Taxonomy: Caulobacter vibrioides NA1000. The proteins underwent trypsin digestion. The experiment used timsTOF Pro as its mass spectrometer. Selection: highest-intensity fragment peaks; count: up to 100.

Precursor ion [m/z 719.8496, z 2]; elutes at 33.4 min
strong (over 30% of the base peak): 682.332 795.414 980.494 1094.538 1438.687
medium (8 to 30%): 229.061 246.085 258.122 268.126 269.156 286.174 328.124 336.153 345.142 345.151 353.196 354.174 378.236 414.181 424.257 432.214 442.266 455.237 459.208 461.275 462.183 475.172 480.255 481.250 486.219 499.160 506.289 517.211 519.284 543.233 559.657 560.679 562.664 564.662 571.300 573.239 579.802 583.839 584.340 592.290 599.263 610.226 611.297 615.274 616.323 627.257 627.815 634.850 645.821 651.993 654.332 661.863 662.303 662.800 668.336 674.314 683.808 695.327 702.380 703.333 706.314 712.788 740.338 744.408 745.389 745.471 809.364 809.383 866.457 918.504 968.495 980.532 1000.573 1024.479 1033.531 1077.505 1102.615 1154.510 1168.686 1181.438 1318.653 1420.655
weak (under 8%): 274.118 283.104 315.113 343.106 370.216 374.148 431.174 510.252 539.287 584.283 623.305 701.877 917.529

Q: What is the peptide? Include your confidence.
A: MNVNGGAIAMGHPLG
Assignment confidence: secure

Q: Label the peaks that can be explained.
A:
229.06: b2-NH3
286.17: y3
459.21: b4
480.26: y5
573.24: b6
611.30: y6
627.26: b7-NH3
645.82: y14-NH3 2+
654.33: y14 2+
682.33: y7
740.34: b8-NH3
795.41: y8
866.46: y9
980.49: y11
1077.51: y12-NH3
1094.54: y12
1438.69: precursor

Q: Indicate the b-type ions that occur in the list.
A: b4 and b6.